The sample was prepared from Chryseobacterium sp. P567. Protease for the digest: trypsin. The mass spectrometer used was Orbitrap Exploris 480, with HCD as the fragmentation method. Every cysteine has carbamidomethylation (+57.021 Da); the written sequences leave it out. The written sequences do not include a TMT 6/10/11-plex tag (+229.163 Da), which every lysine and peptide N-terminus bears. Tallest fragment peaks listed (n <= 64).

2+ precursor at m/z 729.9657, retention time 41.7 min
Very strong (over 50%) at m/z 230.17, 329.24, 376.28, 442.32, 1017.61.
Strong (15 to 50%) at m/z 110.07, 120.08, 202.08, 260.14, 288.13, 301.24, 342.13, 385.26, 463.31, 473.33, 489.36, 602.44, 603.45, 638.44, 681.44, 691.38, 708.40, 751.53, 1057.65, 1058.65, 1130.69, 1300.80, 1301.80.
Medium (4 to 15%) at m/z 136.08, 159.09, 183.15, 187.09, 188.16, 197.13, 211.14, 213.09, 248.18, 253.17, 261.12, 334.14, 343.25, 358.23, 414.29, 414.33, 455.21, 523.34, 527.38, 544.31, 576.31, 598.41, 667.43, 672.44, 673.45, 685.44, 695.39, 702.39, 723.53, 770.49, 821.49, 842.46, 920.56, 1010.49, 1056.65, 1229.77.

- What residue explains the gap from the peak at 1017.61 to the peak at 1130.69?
  Taking the difference yields 113.08, in agreement with leucine or isoleucine (L/I), residue mass 113.08.

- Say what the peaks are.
  y3 = 385.26 | y6 = 708.40 | y7 = 821.49 | y8 = 920.56 | y9 = 1017.61 | y10 = 1130.69 | b1 = 329.24 | b2 = 442.32 | b4 = 638.44 | b5 = 751.53 | y6-NH3 = 691.38 | a1 = 301.24 | a2 = 414.33 | a5 = 723.53 | whole tag = 230.17

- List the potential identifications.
  VLPVIPPELRP, 99%